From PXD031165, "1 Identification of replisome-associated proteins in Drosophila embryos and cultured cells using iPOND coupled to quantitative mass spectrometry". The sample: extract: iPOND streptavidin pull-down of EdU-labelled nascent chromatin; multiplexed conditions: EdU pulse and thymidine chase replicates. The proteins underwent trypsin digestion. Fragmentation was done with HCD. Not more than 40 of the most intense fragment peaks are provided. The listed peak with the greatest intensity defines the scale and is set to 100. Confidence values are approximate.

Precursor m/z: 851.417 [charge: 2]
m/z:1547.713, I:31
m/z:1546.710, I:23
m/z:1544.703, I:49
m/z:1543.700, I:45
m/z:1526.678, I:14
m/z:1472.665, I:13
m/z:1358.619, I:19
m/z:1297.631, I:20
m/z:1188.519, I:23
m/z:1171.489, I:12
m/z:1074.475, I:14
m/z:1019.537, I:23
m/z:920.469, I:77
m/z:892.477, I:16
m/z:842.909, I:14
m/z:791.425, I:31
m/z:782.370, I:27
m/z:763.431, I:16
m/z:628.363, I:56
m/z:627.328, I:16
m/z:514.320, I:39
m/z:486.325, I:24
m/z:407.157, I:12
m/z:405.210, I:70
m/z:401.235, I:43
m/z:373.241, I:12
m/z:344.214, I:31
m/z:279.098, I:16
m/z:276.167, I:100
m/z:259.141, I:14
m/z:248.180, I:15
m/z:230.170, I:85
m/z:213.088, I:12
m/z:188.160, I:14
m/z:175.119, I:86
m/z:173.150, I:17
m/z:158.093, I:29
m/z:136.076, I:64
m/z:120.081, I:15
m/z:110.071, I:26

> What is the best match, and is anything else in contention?
[TMT6plex]-NGINYEVYDETR - 99%

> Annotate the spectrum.
136.076	Imm-Y
158.093	y_1-17
175.119	y_1
230.170	tag ion
259.141	y_2-17
276.167	y_2
279.098	internal YD
344.214	b_1
373.241	a_2
401.235	b_2
405.210	y_3
407.157	internal NYE
486.325	a_3
514.320	b_3
628.363	b_4
763.431	a_5
782.370	y_6
791.425	b_5
842.909	p-17(2+)
892.477	a_6
920.469	b_6
1019.537	b_7
1074.475	y_8
1171.489	y_9-17
1188.519	y_9
1297.631	b_9
1358.619	y_11

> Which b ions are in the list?
b1, b2, b3, b4, b5, b6, b7 and b9.

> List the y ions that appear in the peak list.
y1, y2, y3, y6, y8, y9 and y11.